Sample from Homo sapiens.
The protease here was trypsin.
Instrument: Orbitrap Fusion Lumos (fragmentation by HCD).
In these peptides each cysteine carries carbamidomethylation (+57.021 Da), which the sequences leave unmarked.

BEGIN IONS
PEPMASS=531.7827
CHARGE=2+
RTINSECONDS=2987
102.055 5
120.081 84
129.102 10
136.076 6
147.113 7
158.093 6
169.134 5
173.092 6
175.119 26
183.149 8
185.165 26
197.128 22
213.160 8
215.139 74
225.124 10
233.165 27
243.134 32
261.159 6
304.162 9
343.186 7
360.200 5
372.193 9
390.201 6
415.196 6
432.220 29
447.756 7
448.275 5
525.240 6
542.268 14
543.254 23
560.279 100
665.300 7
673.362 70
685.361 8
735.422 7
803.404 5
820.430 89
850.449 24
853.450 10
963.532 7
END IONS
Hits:
1. ELFIQQER (prob. 0.99)
PTMs: none
Elemental formula: C47H75N13O15
Precursor mass error: +0.3 ppm
Protein: Leucyl-cystinyl aminopeptidase (LNPEP, Q9UIQ6)
Location: 627-634
Protein's organism: Homo sapiens
Fragment annotation: 102.055 (a1) | 120.081 (immonium F) | 158.093 (y1-NH3) | 175.119 (y1) | 215.139 (a2) | 225.124 (b2-H2O) | 233.165 (int LF-CO) | 243.134 (b2) | 261.159 (int LF) | 304.162 (y2) | 372.193 (b3-H2O) | 390.201 (b3) | 415.196 (y3-NH3) | 432.220 (y3) | 542.268 (y4-H2O) | 543.254 (y4-NH3) | 560.279 (y4) | 673.362 (y5) | 803.404 (y6-NH3) | 820.430 (y6)